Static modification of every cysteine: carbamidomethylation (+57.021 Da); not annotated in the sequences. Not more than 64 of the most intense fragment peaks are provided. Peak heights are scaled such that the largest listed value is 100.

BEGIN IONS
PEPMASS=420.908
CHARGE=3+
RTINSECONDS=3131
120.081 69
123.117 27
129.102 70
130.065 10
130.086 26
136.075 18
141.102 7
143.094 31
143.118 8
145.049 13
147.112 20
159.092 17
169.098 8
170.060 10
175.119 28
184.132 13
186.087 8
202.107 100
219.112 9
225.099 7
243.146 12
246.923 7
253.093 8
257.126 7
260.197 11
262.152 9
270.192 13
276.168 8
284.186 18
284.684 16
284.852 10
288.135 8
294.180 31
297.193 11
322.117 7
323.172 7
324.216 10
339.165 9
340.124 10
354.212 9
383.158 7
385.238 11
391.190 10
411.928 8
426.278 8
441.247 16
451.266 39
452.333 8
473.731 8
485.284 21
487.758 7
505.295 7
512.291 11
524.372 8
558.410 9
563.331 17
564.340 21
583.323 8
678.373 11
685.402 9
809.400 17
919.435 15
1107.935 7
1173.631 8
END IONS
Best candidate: KPAPGLNAAFFK (prob. 0.99)
Mods: none
Chemical formula: C61H93N15O14
Explained intensity: 34%
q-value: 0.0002
From protein: ATP-binding cassette sub-family D member 2 (Abcd2, Q61285)
Species: Mus musculus
Order not fixed by the main ion series: K1-A3, P4-G5
What each peak is:
mz,ion
147.112,y1
294.180,y2
441.247,y3
512.291,y4
583.323,y5
297.193,b3
451.266,b5
564.340,b6
129.102,y1-H2O
130.086,y1-NH3
276.168,y2-H2O
257.126,int. NAA
323.172,int. PAPG
120.081,immonium F

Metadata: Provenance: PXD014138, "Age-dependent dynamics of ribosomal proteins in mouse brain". Sample from Mus musculus. Ribosome-enriched fractions briefly run into 1D SDS gel, reduced (DTT), alkylated (iodoacetamide), in-gel trypsin digested; nano-LC on 500 mm x 75 µm C18 column (Ultimate 3000) with Orbitrap Fusion, DDA and DIA acquisition. The sample: strain: CD-1 IGS. Peptides were generated by digestion with trypsin. The mass spectrometer was Orbitrap Fusion.